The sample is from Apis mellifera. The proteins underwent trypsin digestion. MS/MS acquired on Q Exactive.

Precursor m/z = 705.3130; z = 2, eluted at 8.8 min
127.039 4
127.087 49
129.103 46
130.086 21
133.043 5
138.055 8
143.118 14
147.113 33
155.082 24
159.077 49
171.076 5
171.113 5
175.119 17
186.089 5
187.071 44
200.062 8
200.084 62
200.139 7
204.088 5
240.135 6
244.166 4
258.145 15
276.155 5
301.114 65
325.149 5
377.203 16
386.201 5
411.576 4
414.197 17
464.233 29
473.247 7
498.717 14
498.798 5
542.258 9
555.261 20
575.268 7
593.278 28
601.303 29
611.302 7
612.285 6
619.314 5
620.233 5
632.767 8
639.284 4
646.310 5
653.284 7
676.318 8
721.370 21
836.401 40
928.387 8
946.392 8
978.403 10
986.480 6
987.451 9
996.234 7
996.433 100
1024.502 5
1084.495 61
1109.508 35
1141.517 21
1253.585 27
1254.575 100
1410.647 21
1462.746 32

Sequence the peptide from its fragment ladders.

The precursor sits at m/z 705.3130 with charge 2+, so the neutral mass is 1408.611 Da.

Stepping through the y ions from the C-terminus, beginning from water plus a proton (19.018):
y1 147.113: +128.095 = K
y2 276.155: +129.042 = E
y3 377.203: +101.048 = T
y4 464.233: +87.030 = S
y5 593.278: +129.045 = E
y6 721.370: +128.092 = K
y7 836.401: +115.031 = D
y8 996.433: +160.032 = C(+57.02)
y9 1109.508: +113.075 = L/I
The whole peptide (MH+) lies 300.11 above the last y ion, matching maybe H + Y, or N + W; order not shown

b ions, from the N-terminus, starting at a proton (1.007):
b(n) 187.071: +186.064 = maybe W, or A + D, or E + G; order not shown
b(n) 301.114: +114.043 = N
b(n) 414.197: +113.083 = L/I
b(n) 946.392: +532.195 = an unassigned stretch

These steps get as far as (186.064 Da)NLC[+57.0215]DKESTEK, leaving the gaps open. I and L are not distinguished.

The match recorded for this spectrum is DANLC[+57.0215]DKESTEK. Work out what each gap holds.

The gap of 186.064 is DA, calculated 186.064.
Calculated mass 1408.614 Da; observed 1408.611 Da.

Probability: 99%
Peak labels: 129.10 -> y1-H2O+, 130.09 -> y1-NH3+, 133.04 -> imm(C(cam)), 147.11 -> y1+, 159.08 -> a2+, 186.09 -> AN internal, 187.07 -> b2+, 258.15 -> y2-H2O+, 276.16 -> y2+, 301.11 -> b3+, 377.20 -> y3+, 386.20 -> a4+, 414.20 -> b4+, 464.23 -> y4+, 498.72 -> y8++, 555.26 -> y9++, 575.27 -> y5-H2O+, 593.28 -> y5+, 612.29 -> y10++, 639.28 -> y11-NH3++, 721.37 -> y6+, 836.40 -> y7+, 928.39 -> b8-H2O+, 946.39 -> b8+, 996.43 -> y8+, 1109.51 -> y9+